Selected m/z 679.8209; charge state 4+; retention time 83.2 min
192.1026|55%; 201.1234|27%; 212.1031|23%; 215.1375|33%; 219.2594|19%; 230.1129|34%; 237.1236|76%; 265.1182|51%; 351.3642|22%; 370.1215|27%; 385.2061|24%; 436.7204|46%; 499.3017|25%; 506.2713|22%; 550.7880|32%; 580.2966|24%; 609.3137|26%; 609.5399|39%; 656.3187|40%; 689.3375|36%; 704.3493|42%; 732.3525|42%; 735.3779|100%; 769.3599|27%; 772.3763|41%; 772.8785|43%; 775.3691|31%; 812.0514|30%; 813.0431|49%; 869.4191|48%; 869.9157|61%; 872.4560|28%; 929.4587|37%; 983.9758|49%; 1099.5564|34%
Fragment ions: 735.3779: y6; 436.7204: y7++; 929.4587: y8; 1099.5564: y10; 772.3763: y14++; 869.4191: y16++; 983.9758: y18++; 656.3187: y18+++; 689.3375: y19+++; 732.3525: y20+++; 775.3691: y21+++; 265.1182: b2; 237.1236: a2; 201.1234: internal-VT; 212.1031: internal-TQ-H2O; 230.1129: internal-TQ; 772.8785: y14++ M+1; 869.9157: y16++ M+1
Peptide: YTQEEVTQGHSLEDGLGHSSLWSR
How sure: high
Modified residues: none | Formula: C116H174N34O42 | Monoisotopic mass: 2715.2525 Da | Precursor mass error: +0.7 ppm | Share of listed intensity explained: 61% | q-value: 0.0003 | From protein: Sodium/nucleoside cotransporter 2 (Slc28a2, O88627) | Taxon: Mus musculus | Neutral mass: 2715.254 Da | Residues whose order the peaks leave open: Y1-T2, T7-Q8, G9-H10, S11-D14, G15-L16, S19-R24

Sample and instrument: The sample comes from Mus musculus. The proteins were cleaved with trypsin. Instrument = Orbitrap Exploris 480; fragmentation = HCD.